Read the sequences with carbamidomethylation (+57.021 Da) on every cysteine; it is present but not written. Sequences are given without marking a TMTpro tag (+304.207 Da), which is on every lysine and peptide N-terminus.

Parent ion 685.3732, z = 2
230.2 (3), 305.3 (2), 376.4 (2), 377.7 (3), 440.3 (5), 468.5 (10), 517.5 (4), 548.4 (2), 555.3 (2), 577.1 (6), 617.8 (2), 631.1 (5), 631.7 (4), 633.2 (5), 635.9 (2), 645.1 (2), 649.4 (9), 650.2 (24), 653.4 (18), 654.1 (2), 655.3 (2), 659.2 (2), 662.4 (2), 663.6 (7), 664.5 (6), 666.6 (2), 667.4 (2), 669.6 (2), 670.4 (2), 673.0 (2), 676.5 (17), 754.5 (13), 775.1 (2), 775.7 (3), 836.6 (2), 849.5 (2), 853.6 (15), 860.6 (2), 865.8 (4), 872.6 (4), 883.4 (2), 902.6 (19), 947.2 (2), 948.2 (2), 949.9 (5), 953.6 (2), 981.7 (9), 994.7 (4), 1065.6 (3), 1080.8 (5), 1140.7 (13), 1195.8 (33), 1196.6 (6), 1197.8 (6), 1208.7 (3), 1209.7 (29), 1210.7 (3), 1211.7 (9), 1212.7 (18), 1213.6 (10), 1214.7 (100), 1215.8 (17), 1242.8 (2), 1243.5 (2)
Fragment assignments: y8 (902.6); b1 (468.5); b2 (555.3); b4 (754.5); b5 (853.6); b6 (981.7); b7 (1080.8); b8 (1195.8); y6-NH3 (670.4); b3-NH3 (666.6); b5-NH3 (836.6); a6 (953.6); precursor-H2O^2 (676.5); b8 iso1 (1196.6)
Candidate sequences:
1) YSQAVQVDR [0.98]
Modifications: only the fixed ones | Formula: C53[13C]7H97N15[15N]2O19 | Calculated mass: 1368.7322 Da | Protein match: 2-iminobutanoate/2-iminopropanoate deaminase (Rida, P52760) | Location: 21-29 | Organism: Mus musculus | Termini: one end was not made by the enzyme | Order taken from the database: Q3-A4

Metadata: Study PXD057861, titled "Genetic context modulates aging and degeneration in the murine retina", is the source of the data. The biological source of the sample is Mus musculus. Proteolysis: trypsin. Spectra from Orbitrap Eclipse, fragmentation method CID. MS2 resolution: low (0.5 m/z tolerance).